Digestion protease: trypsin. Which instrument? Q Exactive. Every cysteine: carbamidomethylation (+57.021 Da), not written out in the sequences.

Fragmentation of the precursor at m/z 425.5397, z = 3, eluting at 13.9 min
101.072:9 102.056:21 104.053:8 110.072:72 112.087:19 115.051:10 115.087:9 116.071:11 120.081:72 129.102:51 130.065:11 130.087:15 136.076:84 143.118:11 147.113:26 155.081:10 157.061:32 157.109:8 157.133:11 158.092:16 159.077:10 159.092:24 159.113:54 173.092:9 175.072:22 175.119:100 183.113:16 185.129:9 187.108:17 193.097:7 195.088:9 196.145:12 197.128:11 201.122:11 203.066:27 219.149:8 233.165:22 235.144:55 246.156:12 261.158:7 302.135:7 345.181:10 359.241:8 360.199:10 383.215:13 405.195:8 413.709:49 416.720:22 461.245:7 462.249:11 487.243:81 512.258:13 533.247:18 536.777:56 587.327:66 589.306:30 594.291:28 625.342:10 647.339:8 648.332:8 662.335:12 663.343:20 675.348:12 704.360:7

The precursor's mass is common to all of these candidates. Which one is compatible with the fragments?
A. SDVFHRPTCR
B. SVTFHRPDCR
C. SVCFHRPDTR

Pick A, SDVFHRPTCR. Count of matched b and y ions: 9 for A, 3 for B and 3 for C.

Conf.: 99%
Interpreted peaks:
| m/z | ion |
|---|---|
| 175.119 | y1+ |
| 533.247 | y4+ |
| 345.181 | y5++ |
| 413.709 | y6++ |
| 487.243 | y7++ |
| 536.777 | y8++ |
| 594.291 | y9++ |
| 203.066 | b2+ |
| 302.135 | b3+ |
| 157.109 | y1-H2O+ |
| 158.092 | y1-NH3+ |
| 405.195 | y6-NH3++ |
| 175.072 | a2+ |
| 110.072 | immonium H |
| 112.087 | immonium R-NH3 |
| 120.081 | immonium F |